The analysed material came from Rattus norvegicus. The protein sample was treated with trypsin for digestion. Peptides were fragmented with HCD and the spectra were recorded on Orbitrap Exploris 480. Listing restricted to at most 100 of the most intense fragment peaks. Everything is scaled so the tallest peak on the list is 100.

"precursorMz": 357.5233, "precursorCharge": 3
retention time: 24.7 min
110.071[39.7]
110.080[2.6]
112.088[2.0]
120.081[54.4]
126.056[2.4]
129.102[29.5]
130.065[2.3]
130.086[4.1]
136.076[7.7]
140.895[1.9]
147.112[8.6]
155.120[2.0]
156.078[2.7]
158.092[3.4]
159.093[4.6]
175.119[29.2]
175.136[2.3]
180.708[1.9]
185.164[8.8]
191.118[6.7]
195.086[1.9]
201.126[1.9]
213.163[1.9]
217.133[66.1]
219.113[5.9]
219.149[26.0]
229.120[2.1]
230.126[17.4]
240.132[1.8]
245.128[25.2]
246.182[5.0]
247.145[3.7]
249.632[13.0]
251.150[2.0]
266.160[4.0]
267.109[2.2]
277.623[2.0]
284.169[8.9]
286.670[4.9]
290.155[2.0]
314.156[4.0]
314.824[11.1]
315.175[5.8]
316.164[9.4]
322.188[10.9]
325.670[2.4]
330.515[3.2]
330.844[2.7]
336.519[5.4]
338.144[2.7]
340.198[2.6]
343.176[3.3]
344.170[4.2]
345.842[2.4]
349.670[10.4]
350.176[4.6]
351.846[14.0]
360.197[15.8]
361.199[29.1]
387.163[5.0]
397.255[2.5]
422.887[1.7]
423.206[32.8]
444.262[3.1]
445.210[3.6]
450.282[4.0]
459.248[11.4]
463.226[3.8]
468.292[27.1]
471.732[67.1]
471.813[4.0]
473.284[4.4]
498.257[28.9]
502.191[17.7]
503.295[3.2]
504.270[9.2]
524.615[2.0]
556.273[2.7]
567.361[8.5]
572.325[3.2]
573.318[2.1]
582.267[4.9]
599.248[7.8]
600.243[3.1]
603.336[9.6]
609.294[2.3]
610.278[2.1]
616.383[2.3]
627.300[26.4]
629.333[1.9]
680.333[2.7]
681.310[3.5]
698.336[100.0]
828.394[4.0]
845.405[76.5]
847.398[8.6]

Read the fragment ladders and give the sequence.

In neutral form, the 3+ precursor at m/z 357.5233 has a mass of 1069.548 Da.

With water plus a proton (19.018) as the starting point, the y ladder from the C-terminus reads:
y1 175.119: +156.101 = R
y2 361.199: +186.080 = W
y3 498.257: +137.058 = H
y4 627.300: +129.043 = E
y5 698.336: +71.036 = A
y6 845.405: +147.069 = F
MH+ minus the last y ion: 225.15 = a mass that would fit K + P

Combined: [225.15 Da]FAEHWR. These steps give only the mass of each gap.

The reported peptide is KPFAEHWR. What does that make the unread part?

225.15 Da is KP, whose residues add up to 225.148.
The whole peptide comes to 1069.546 Da, against 1069.548 measured.

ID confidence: 99%
Marked peaks: 698.336: y5 | 845.405: y6 | 471.732: y7++ | 217.133: int PF-CO | 120.081: imm(F) | 110.071: imm(H) | 423.206: y6++ | 175.119: y1 | 361.199: y2 | 498.257: y3 | 627.300: y4 | 245.128: int PF | 351.846: p-NH3+++ | 249.632: y3++ | 314.824: y7+++ | 349.670: y5++ | 316.164: int PFA | 191.118: int FA-CO | 219.113: int FA | 582.267: int PFAEH | 159.093: imm(W) | 344.170: y2-NH3 | 314.156: y4++ | 445.210: int PFAE | 681.310: y5-NH3 | 158.092: y1-NH3 | 444.262: b4 | 338.144: int AEH | 556.273: b5-NH3 | 680.333: y5-H2O | 609.294: y4-H2O | 267.109: int EH | 610.278: y4-NH3 | 112.088: imm(R-NH3)